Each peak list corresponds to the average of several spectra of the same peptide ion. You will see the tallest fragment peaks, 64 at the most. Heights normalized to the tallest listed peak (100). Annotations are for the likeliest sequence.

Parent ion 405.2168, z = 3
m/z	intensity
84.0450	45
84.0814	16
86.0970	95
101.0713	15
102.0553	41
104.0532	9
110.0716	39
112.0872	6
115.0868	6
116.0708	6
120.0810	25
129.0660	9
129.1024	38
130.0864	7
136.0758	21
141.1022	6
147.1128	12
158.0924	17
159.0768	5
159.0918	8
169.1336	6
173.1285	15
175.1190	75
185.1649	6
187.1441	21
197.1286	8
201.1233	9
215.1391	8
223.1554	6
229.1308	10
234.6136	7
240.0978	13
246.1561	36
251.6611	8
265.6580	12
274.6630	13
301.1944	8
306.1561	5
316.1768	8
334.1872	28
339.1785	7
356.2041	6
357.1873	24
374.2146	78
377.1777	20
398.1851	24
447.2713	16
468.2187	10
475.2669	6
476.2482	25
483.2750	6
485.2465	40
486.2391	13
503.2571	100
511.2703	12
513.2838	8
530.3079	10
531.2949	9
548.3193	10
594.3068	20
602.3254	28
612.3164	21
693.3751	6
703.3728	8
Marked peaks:
175.1190 → y1 +R
246.1561 → y2 +A
374.2146 → y3 +Q
503.2571 → y4 +E
602.3254 → y5 +V
703.3728 → y6 +T
398.1851 → b3 +M(ox)LH
511.2703 → b4 +L
612.3164 → b5 +T
158.0924 → y1-NH3
229.1308 → y2-NH3
356.2041 → y3-H2O
357.1873 → y3-NH3
485.2465 → y4-H2O
197.1286 → b2-CH4SO
334.1872 → b3-CH4SO
447.2713 → b4-CH4SO
548.3193 → b5-CH4SO
594.3068 → b5-H2O
693.3751 → b6-H2O
483.2750 → a4
173.1285 → int. TV-CO
187.1441 → int. LT-CO
201.1233 → int. TV
215.1391 → int. LT
84.0450 → immonium E-H2O
86.0970 → immonium L/I
101.0713 → immonium Q
102.0553 → immonium E
104.0532 → immonium M
110.0716 → immonium H
112.0872 → immonium R-NH3
Call: M(ox)LHLTVEQAR, probability 99%
PTMs: oxidation on M1 | Theoretical neutral mass: 1212.6285 Da | Explained intensity: 71% | Protein match: Nucleoside diphosphate kinase (ndk, P0A763) | Position in protein: 39-48 | Organism: Escherichia coli

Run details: The sample was obtained from Escherichia coli. Acquired with HCD fragmentation.